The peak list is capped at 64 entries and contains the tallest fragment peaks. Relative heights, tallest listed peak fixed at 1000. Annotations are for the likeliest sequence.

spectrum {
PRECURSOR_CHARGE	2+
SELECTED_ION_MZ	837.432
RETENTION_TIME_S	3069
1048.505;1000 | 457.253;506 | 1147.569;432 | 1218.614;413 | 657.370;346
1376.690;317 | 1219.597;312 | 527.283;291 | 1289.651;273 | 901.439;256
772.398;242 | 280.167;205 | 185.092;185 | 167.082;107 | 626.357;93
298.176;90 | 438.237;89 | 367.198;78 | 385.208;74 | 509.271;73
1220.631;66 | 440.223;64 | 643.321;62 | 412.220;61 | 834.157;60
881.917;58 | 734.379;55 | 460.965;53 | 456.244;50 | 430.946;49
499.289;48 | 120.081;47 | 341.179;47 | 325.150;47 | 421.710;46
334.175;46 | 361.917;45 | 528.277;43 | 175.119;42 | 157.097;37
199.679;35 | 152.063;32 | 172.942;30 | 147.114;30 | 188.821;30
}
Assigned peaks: 1048.505 (y_9), 457.253 (y_4), 1147.569 (y_10), 1218.614 (y_11), 657.370 (y_6), 1376.690 (y_13), 527.283 (b_6), 1289.651 (y_12), 901.439 (y_8), 772.398 (y_7), 280.167 (b_3-H2O), 185.092 (b_2), 167.082 (b_2-H2O), 626.357 (b_7), 298.176 (b_3), 438.237 (b_5-H2O), 367.198 (b_4-H2O), 385.208 (b_4), 509.271 (b_6-H2O), 440.223 (y_4-NH3), 456.244 (b_5), 499.289 (a_6), 120.081 (immonium F), 175.119 (y_1), 157.097 (a_2)
Interpretation: PSLSAAVFEDSLPGQR
Conf.: very strong
Not ruled out: n/a
Molecular formula: C73H116N20O25
Calculated mass: 1672.8420 Da
Bonds covered: 11 of 15
From protein: Proto-oncogene serine/threonine-protein kinase mos (MOS, P00540)
Protein positions: 297-312
Order not fixed by the main ion series: P1-S2, S11-L12, P13-Q15

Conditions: This one is from Homo sapiens. Peptides were produced with trypsin as the protease. Fragmentation was done with HCD.